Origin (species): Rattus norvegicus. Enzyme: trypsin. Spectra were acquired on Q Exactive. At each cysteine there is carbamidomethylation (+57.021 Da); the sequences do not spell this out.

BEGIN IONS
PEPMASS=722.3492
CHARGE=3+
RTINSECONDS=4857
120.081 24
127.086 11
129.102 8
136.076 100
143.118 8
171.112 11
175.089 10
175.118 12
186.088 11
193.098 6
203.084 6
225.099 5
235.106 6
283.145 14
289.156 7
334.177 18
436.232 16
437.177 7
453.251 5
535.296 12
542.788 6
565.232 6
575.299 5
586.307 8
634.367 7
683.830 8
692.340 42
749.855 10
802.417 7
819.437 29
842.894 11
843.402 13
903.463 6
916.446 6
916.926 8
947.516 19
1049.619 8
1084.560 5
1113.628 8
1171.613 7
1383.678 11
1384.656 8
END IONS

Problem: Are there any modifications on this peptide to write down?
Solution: None to report.

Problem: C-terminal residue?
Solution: R (arginine).

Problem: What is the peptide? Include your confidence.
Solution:
- LGYFSVDPDSHQGQVVFNR (almost certain)

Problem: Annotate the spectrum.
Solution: y1+ at 175.118; y2+ at 289.156; y3+ at 436.232; y4+ at 535.296; y5+ at 634.367; y7+ at 819.437; y8+ at 947.516; y9+ at 1084.560; y9++ at 542.788; y10+ at 1171.613; y10++ at 586.307; y12+ at 1383.678; y12++ at 692.340; y13++ at 749.855; y15++ at 842.894; y16++ at 916.446; b2+ at 171.112; b3+ at 334.177; y7-NH3+ at 802.417; y12-NH3++ at 683.830; a2+ at 143.118; QG internal at 186.088; SH internal at 225.099; FS internal at 235.106; PDSH internal at 437.177; PDSHQ internal at 565.232; Imm-F at 120.081; Imm-Y at 136.076; y15++ iso1 at 843.402

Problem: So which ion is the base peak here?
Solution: The peak at m/z 136.076 is assigned to Imm-Y, which represents the immonium ion of tyrosine.

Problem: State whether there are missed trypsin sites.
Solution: None.

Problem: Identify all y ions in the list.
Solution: y1, y2, y3, y4, y5, y7, y8, y9, y10, y12, y13, y15 and y16.

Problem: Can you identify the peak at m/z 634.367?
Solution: m/z 634.367 is due to y5+, that is, the last 5 residues (VVFNR), charge 1+.